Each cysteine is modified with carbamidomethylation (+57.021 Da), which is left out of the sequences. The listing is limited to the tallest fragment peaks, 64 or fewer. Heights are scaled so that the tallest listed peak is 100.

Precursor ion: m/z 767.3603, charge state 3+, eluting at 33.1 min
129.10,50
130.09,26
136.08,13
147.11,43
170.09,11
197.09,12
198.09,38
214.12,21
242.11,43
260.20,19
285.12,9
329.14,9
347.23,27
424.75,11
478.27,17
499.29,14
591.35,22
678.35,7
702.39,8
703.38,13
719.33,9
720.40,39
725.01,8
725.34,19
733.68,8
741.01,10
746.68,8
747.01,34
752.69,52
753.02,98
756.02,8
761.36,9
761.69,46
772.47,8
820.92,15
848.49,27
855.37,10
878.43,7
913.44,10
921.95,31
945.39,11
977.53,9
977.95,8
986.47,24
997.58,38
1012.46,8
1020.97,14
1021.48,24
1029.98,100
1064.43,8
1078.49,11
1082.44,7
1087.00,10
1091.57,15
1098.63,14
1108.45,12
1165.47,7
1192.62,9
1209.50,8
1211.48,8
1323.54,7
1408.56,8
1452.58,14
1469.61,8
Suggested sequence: (+26)-TNSESDREYTNEKELMSLK
Match probability: 0.80
Other contenders: none close
Neutral mass: 2299.059 Da
Peak annotations:
129.10  y1-H2O
130.09  y1-NH3
136.08  imm(Y)
147.11  y1
214.12  a2
242.11  b2
260.20  y2
329.14  b3
347.23  y3
424.75  y7++
478.27  y4
591.35  y5
678.35  y11++
702.39  y6-H2O
720.40  y6
725.01  y18+++
725.34  y18+++ M+1
761.36  parent-H2O+++
761.69  parent-NH3+++
820.92  y13++
848.49  y7
855.37  b14++
878.43  y14++
913.44  y15-NH3++
921.95  y15++
945.39  b8
977.53  y8
977.95  y16-NH3++
986.47  y16++
1020.97  y17-H2O++
1021.48  y17-NH3++
1029.98  y17++
1078.49  y18-NH3++
1087.00  y18++
1091.57  y9
1108.45  b9
1192.62  y10
1209.50  b10
1323.54  b11
1452.58  b12

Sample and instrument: Taxon: Prevotella intermedia ATCC 25611 = DSM 20706. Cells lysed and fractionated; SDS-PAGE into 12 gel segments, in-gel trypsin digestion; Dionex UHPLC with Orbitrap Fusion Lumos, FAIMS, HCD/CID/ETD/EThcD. Sample conditions: strain: ATCC 25611. Digested with trypsin. Spectra from Orbitrap Fusion Lumos.